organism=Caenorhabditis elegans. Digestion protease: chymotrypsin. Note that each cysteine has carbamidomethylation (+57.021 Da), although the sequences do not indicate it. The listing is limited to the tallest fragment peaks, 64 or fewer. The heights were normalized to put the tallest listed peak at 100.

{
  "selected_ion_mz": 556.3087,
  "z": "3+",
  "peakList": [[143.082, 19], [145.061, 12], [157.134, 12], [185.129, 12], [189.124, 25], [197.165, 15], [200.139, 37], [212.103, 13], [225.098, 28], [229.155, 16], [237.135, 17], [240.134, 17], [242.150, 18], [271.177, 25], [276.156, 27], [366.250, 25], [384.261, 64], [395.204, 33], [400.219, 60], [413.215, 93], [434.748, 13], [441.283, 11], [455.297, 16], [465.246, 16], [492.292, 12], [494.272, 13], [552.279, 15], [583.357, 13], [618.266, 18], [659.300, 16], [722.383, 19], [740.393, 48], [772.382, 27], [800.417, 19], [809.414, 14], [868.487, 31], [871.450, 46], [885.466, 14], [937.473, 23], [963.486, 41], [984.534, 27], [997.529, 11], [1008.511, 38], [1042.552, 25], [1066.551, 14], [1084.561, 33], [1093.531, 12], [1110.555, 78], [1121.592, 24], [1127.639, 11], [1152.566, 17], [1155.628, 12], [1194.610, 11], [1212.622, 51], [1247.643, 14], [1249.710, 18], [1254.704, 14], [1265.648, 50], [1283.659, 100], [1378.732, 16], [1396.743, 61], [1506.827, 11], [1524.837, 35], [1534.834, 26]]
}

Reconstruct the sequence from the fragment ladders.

The precursor has m/z 556.3087 and charge 3+, which gives a neutral mass of 1665.904 Da.

y fragments, read from the C-terminus, starting with one water and one proton (19.018):
y2 189.124: +170.106 = perhaps A + V, or G + L/I (order unknown)
y3 276.156: +87.032 = S
y4 413.215: +137.059 = H
y(n) 740.393: +327.178 = residues not identified by this step
y(n) 868.487: +128.094 = K
y(n) 997.529: +129.042 = E
y(n) 1084.561: +87.032 = S
y(n) 1212.622: +128.061 = perhaps Q, or A + G (order unknown)
y(n) 1283.659: +71.037 = A
y(n) 1396.743: +113.084 = L/I
y(n) 1524.837: +128.094 = K
Intact peptide (MH+) less the final y ion: 142.07 = perhaps A + A

b-ion series, N-terminus onward, starting at 1.007 (a proton):
b2 143.082: +142.075 = perhaps A + A
b3 271.177: +128.095 = K
b4 384.261: +113.084 = L/I
b5 455.297: +71.036 = A
b(n) 583.357: +128.060 = perhaps Q, or A + G (order unknown)
b(n) 1042.552: +459.195 = residues not identified by this step
b(n) 1155.628: +113.076 = L/I
b(n) 1254.704: +99.076 = V

From b 1042.552, y 740.393 and the neutral mass: 115.03 = D

That gives <gap 142.075>KLA<gap 128.060>SEKDLVHS<gap 170.106>; these steps do not settle the rest. I and L are not distinguished.

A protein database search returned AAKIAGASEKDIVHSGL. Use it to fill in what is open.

AA weighs 142.074, for the gap of 142.075.
GA weighs 128.059, for the gap of 128.060.
GL weighs 170.106, for the gap of 170.106.
Total: 1665.905 Da calculated, 1665.904 Da from the precursor.

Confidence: firm
Peaks accounted for:
143.082 → b2
145.061 → internal SG
157.134 → internal IA-CO
185.129 → internal IA
189.124 → y2
200.139 → internal AK
225.098 → internal HS
237.135 → internal VH
242.150 → internal IAG
271.177 → b3
276.156 → y3
366.250 → b4-H2O
384.261 → b4
395.204 → y4-H2O
400.219 → b9++
413.215 → y4
434.748 → y8++
455.297 → b5
465.246 → internal DIVH
494.272 → y5-H2O
583.357 → b7
722.383 → y7-H2O
740.393 → y7
868.487 → y8
997.529 → y9
1042.552 → b11
1066.551 → y10-H2O
1084.561 → y10
1127.639 → a12
1155.628 → b12
1194.610 → y12-H2O
1212.622 → y12
1254.704 → b13
1265.648 → y13-H2O
1283.659 → y13
1378.732 → y14-H2O
1396.743 → y14
1506.827 → y15-H2O
1524.837 → y15